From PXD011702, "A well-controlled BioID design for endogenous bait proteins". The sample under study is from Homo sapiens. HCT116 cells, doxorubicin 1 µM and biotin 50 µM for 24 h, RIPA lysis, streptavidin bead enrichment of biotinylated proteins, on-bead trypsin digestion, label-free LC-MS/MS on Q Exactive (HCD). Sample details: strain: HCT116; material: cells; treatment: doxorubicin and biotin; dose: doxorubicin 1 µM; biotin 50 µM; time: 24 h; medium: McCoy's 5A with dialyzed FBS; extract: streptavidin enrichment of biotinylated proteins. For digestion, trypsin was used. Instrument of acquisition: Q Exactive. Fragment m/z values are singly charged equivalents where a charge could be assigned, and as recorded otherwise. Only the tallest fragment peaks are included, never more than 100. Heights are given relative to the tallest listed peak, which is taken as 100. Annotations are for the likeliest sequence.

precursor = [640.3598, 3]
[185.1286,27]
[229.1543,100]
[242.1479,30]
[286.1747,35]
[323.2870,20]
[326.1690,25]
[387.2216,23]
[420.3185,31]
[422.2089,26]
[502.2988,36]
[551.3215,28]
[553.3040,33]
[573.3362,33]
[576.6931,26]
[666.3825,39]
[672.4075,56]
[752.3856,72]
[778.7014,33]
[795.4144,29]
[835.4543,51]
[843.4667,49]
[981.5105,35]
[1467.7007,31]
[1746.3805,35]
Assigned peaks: 502.2988 is y4, 573.3362 is y5 +A, 672.4075 is y6 +V, 835.4543 is y7 +Y, 843.4667 is b8, 242.1479 is int LAG, 326.1690 is int PID
Match: YPIDLAGLLQYVANQLK (strong, 90%)
Theoretical neutral mass: 1918.0564 Da; Precursor mass error: +0.6 ppm; Matched intensity: 31%; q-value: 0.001; Species: Homo sapiens; Observed mass: 1918.058 Da